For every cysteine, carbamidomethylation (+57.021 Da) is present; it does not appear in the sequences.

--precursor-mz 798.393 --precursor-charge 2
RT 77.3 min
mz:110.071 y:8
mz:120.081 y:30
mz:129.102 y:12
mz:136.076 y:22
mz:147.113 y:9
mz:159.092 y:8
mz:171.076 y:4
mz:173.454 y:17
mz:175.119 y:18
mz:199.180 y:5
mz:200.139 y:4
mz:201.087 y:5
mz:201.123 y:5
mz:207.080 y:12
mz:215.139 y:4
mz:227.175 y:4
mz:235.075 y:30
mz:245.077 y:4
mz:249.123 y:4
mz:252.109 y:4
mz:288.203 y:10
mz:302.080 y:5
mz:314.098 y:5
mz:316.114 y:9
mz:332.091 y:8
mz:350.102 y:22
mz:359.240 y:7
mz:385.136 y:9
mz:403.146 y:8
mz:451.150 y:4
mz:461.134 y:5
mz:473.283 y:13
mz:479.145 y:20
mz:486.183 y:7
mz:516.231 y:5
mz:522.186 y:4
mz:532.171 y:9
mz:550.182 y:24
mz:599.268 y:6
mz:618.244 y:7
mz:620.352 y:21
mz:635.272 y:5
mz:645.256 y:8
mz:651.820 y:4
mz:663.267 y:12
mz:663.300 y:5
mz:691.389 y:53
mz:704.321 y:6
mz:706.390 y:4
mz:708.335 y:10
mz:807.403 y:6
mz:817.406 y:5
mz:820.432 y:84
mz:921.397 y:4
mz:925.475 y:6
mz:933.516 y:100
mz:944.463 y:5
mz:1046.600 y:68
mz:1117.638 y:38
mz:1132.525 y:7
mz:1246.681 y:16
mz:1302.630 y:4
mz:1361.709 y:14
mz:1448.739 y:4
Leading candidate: M(+15.99)SDEALLEAFNALR - confident, 99%
Modified residues: oxidation on M1
Theoretical neutral mass: 1594.7661 Da
Share of listed intensity explained: 78%
Cleavages seen: 13 of 13
Source protein: Protein translocase subunit SecA (secA, A0AA86DZV2)
Organism: Sulfurospirillum multivorans
Precursor neutral mass: 1594.771 Da
Peak labels: 120.081 -> F immonium, 171.076 -> b2-CH4SO, 175.119 -> y1, 199.180 -> int LL-CO, 201.087 -> int EA, 207.080 -> a2, 227.175 -> int LL, 235.075 -> b2, 245.077 -> int DE, 288.203 -> y2, 316.114 -> int DEA, 332.091 -> b3-H2O, 350.102 -> b3, 359.240 -> y3, 403.146 -> int SDEA, 451.150 -> a4, 461.134 -> b4-H2O, 473.283 -> y4, 479.145 -> b4, 486.183 -> b5-CH4SO, 522.186 -> a5, 532.171 -> b5-H2O, 550.182 -> b5, 599.268 -> b6-CH4SO, 620.352 -> y5, 635.272 -> a6, 645.256 -> b6-H2O, 663.267 -> b6, 691.389 -> y6, 820.432 -> y7, 933.516 -> y8, 1046.600 -> y9, 1117.638 -> y10, 1246.681 -> y11, 1361.709 -> y12, 1448.739 -> y13

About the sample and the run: The study covers Sulfurospirillum multivorans and Sulfurospirillum cavolei NBRC 109482. Digestion: trypsin. Fragment spectra were generated by HCD and measured on Orbitrap Fusion.